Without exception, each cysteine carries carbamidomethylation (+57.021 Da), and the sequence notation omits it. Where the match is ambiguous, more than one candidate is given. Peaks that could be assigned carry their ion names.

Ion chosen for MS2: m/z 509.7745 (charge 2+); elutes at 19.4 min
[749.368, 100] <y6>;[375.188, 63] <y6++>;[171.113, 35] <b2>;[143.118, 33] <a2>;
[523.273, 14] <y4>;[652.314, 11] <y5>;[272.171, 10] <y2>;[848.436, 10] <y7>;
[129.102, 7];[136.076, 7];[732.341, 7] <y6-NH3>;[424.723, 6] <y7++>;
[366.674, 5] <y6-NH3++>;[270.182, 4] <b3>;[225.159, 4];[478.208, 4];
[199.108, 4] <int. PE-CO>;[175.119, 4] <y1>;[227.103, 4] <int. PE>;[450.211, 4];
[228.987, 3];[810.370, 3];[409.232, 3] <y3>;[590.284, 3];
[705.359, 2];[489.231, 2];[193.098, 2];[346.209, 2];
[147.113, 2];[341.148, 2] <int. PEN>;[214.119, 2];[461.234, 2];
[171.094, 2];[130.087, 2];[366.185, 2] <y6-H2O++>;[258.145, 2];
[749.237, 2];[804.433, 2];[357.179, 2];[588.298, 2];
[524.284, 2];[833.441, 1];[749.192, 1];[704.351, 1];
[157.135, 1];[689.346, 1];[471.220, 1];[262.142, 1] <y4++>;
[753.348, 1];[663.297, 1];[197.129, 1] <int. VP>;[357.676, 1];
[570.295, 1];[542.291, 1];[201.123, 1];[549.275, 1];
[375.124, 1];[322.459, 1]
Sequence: GIVPENHPR
Reliability: 99%
Modifications: none; Molecular formula: C44H71N15O13; Theoretical neutral mass: 1017.5356 Da; Share of listed intensity explained: 80%; Bonds covered: 7 of 8; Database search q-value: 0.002; Order not fixed by the main ion series: G1-I2

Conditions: Enzyme: trypsin. Peptides were fragmented with HCD and the spectra were recorded on Orbitrap Exploris 480.